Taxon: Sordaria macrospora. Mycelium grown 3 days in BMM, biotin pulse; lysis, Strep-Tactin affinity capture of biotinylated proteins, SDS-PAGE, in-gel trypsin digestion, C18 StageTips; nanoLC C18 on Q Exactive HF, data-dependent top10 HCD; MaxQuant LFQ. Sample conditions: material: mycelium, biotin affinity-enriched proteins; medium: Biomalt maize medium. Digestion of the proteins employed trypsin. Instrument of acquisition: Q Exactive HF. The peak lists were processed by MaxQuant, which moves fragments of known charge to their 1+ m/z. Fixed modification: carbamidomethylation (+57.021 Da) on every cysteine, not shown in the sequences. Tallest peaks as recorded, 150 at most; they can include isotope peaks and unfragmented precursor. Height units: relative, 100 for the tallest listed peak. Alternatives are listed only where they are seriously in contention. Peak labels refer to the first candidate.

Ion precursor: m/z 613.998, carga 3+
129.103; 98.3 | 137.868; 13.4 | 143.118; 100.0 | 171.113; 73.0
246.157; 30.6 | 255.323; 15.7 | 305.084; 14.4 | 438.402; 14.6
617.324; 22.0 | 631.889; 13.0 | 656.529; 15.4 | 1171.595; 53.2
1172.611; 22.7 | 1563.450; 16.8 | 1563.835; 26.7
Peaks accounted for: 246.157 -> y2, 617.324 -> y5, 1171.595 -> y10, 171.113 -> b2, 143.118 -> a2
Proposed peptide: VAAGEKLPLTQDEIEAR
Estimated confidence: high, 90%
Close rivals: none close
Share of listed intensity explained: 53%
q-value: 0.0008
Protein match: Uncharacterized protein (SMACR_01282, A0A8S8ZXI4)
Position in protein: 366-382
Measured neutral mass: 1838.972 Da
Stretches of unproven order: V1-A2, A3-L7, P8-D12, E13-E15, A16-R17